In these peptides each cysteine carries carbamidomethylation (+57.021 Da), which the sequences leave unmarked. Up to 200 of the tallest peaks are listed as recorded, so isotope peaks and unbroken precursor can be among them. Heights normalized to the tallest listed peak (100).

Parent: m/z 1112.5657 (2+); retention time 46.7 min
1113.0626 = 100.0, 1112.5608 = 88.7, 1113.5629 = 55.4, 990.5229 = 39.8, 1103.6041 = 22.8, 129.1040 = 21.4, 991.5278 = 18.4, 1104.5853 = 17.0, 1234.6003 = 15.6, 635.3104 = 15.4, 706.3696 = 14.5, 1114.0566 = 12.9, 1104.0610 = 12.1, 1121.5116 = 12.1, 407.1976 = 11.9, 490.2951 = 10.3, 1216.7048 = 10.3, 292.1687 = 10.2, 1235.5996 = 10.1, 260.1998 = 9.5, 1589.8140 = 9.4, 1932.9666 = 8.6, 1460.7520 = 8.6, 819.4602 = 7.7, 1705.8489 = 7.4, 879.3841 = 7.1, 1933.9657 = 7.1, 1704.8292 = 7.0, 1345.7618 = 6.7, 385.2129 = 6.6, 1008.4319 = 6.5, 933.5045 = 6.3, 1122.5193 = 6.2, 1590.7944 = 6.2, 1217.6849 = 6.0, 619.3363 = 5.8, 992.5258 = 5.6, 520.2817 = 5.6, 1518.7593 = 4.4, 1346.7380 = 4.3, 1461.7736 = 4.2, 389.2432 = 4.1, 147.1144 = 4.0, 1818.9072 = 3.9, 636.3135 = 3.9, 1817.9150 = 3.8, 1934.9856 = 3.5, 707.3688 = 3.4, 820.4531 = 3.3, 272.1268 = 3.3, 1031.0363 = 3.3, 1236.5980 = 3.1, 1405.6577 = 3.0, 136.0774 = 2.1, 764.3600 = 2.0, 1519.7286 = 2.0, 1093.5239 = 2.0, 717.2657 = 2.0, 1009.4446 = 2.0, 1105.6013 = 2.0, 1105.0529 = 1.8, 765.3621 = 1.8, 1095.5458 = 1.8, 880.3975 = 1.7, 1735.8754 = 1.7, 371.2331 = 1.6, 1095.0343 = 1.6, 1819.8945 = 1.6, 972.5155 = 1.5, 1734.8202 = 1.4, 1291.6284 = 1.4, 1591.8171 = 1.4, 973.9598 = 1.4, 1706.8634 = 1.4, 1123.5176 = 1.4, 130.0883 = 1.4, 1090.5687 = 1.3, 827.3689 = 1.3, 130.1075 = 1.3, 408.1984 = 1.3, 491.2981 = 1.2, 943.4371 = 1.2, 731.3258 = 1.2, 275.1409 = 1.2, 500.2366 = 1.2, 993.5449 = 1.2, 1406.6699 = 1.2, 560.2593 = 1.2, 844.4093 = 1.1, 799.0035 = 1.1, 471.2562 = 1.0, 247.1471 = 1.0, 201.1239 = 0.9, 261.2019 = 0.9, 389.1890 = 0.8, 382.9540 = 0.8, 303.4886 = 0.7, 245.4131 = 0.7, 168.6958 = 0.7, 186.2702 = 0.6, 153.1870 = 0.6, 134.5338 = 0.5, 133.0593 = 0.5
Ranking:
  (+43.01)-TFDIDANGILNVTATDKSTGK: 45%
Explained peaks:
parent^2+ M+1: 1113.0626
parent^2+: 1112.5608
parent^2+ M+2: 1113.5629
y_10-NH3: 990.5229
y_1-H2O: 129.1040
y_10-NH3 M+1: 991.5278
parent^2+ M+3: 1114.0566
parent-NH3^2+: 1104.0610
y_19: 1932.9666
y_19 M+1: 1933.9657
b_16: 1704.8292
y_10-NH3 M+2: 992.5258
y_1: 147.1144
y_1-NH3: 130.0883
y_1-H2O M+1: 130.1075

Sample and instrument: The analysed material came from Homo sapiens. How were the ions fragmented? By HCD.